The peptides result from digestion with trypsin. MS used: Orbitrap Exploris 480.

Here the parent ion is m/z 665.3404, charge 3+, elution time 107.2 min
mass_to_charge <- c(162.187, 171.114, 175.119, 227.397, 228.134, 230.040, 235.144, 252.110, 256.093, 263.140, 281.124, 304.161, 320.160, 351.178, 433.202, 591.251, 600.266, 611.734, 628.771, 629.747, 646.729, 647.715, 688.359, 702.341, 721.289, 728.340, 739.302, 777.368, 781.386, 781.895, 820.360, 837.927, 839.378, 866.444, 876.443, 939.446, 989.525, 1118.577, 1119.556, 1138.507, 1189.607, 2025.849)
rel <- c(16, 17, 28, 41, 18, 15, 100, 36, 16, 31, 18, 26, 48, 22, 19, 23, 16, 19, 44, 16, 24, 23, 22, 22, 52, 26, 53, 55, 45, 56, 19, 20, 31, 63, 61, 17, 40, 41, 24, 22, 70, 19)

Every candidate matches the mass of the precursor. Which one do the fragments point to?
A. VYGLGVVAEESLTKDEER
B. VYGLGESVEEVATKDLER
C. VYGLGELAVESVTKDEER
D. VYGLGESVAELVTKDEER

The peptide is VYGLGESVAELVTKDEER (D). Matched fragment ions of the b and y series: 9 for A, 9 for B, 12 for C and 14 for D.

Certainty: secure
Identified fragments:
175.119 y1
304.161 y2
433.202 y3
777.368 y6
989.525 y8
1189.607 y10
688.359 y12²⁺
781.386 y14²⁺
837.927 y15²⁺
866.444 y16²⁺
263.140 b2
320.160 b3
876.443 b9
1118.577 b11
939.446 y17-NH3²⁺
235.144 a2
171.114 internal-GL
228.134 internal-GLG
781.895 y14²⁺ 13C